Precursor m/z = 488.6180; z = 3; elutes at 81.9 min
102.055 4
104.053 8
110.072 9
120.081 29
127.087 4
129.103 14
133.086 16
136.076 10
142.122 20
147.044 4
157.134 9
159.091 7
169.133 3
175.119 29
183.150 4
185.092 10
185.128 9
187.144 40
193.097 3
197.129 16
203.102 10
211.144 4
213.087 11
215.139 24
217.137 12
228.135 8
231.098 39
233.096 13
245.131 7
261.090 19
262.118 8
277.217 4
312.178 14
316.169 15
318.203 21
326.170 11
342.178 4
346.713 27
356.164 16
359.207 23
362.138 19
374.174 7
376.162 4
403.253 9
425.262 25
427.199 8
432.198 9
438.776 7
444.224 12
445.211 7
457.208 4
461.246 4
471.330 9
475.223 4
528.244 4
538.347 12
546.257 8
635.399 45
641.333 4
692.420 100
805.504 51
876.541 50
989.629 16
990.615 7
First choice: ITEMLALGPLLHR
Confidence: 99%
Elemental formula: C66H114N18O17S | Calculated mass: 1462.8330 Da | Precursor mass error: -0.6 ppm | Cleavages seen: 10 of 12 | From protein: Molybdate ABC transporter, ATPase subunit (Pden_2667, A1B5G0) | Residues: 111-123 | Protein's organism: Paracoccus denitrificans | Precursor neutral mass: 1462.832 Da | Order taken from the database: I1-T2, E3-M4
Annotated peaks: 102.055 imm. E | 104.053 imm. M | 110.072 imm. H | 157.134 internal LA-CO | 175.119 y1 | 183.150 internal PL-CO | 185.128 internal LA | 187.144 a2 | 197.129 b2-H2O | 203.102 internal TE-CO | 211.144 internal PL | 213.087 internal TE-H2O | 215.139 b2 | 217.137 internal ML-CO | 231.098 internal TE | 233.096 internal EM-CO | 245.131 internal ML | 261.090 internal EM | 312.178 y2 | 316.169 internal MLA | 318.203 y5++ | 326.170 b3-H2O | 346.713 y6++ | 356.164 internal EML-H2O | 362.138 internal TEM | 374.174 internal EML | 403.253 y7++ | 425.262 y3 | 438.776 y8++ | 445.211 internal EMLA | 457.208 b4-H2O | 475.223 b4 | 538.347 y4 | 635.399 y5 | 641.333 b6-H2O | 692.420 y6 | 805.504 y7 | 876.541 y8 | 989.629 y9

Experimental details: Species of origin: Paracoccus denitrificans SD1. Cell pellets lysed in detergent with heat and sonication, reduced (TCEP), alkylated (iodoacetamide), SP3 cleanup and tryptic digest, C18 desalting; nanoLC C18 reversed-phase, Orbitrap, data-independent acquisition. The protease here was trypsin. Spectra from Orbitrap Exploris 480, fragmentation method HCD.